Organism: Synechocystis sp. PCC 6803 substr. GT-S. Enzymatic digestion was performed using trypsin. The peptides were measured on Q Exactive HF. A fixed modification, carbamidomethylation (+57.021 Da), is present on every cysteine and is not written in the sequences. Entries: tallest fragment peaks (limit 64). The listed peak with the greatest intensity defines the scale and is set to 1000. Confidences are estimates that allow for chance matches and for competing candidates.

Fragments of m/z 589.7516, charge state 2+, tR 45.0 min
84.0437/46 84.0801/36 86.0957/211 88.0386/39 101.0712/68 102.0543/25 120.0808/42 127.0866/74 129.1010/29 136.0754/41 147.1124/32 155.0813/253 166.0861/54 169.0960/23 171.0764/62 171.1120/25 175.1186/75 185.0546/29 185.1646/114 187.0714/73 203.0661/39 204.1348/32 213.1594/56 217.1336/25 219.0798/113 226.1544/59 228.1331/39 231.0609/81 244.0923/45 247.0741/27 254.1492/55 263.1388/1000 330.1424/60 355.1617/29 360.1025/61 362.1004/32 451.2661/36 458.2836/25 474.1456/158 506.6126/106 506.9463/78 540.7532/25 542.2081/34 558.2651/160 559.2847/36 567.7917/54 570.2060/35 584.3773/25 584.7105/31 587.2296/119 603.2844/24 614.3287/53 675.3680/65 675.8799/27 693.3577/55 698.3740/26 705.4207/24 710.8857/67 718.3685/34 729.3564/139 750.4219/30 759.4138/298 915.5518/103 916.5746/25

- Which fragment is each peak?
  166.09 (y(1)), 263.14 (y(2)), 231.06 (b(2)), 360.10 (b(3)), 474.15 (b(4)), 587.23 (b(5)), 570.21 (b(5)-NH3), 88.04 (a(1)), 203.07 (a(2)), 330.14 (int(NSQ)), 84.04 (imm(E-H2O)), 86.10 (imm(L/I)), 101.07 (imm(Q)), 102.05 (imm(E)), 120.08 (imm(F))

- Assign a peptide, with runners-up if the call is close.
  DDENINSQPF
Match confidence: very strong, 99%

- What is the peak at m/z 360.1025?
  The m/z 360.1025 peak is b(3), meaning the first 3 residues (DDE), charge 1+.

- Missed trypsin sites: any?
  No missed sites.

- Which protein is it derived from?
  Ribulose bisphosphate carboxylase large chain (cbbL, P54205), residues 197 to 206.

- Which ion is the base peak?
  m/z 263.1388 corresponds to y(2), i.e. the last 2 residues (PF), charge 1+.